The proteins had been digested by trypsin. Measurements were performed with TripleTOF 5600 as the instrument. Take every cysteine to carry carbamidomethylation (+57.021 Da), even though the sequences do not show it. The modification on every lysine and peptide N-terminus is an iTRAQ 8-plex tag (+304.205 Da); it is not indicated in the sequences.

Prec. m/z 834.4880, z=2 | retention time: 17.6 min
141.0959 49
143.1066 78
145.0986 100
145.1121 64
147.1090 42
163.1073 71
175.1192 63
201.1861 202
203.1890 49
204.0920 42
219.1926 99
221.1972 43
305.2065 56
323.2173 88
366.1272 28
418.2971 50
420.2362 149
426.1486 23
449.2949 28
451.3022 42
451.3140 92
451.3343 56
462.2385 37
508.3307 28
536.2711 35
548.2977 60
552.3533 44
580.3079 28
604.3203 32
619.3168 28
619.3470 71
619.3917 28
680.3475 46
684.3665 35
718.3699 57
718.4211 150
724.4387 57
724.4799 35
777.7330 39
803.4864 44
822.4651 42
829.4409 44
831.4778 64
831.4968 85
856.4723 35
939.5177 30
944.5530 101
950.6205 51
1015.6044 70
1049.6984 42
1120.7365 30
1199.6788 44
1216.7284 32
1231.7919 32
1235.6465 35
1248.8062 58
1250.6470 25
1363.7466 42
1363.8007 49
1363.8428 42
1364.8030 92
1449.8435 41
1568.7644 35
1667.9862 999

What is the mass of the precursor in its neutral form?
Subtract 1.00728 from the m/z and multiply the result by 2: 1666.961 Da.

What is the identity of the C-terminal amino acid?
K = lysine.

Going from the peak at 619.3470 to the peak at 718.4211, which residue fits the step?
It works out to 99.0741, which fits valine (V) (residue mass 99.0684).

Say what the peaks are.
* 420.2362 = b1
* 451.3140 = y1
* 548.2977 = b2
* 552.3533 = y2
* 619.3470 = b3
* 718.4211 = b4
* 724.4387 = y4
* 803.4864 = a5
* 831.4968 = b5
* 944.5530 = b6
* 950.6205 = y6
* 1015.6044 = b7
* 1049.6984 = y7
* 1120.7365 = y8
* 1199.6788 = b9-18
* 1231.7919 = y9-17
* 1248.8062 = y9

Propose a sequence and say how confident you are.
DQAVLLATTK [0.99]

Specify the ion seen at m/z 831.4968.
The annotation at m/z 831.4968 is b5, which stands for the first 5 residues (DQAVL), charge 1+.

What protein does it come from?
Ribosomal eL28/Mak16 domain-containing protein (Ahy_A07g036178, A0A445CFG7), residues 88 to 97 (other genes whose proteins hold it: 1).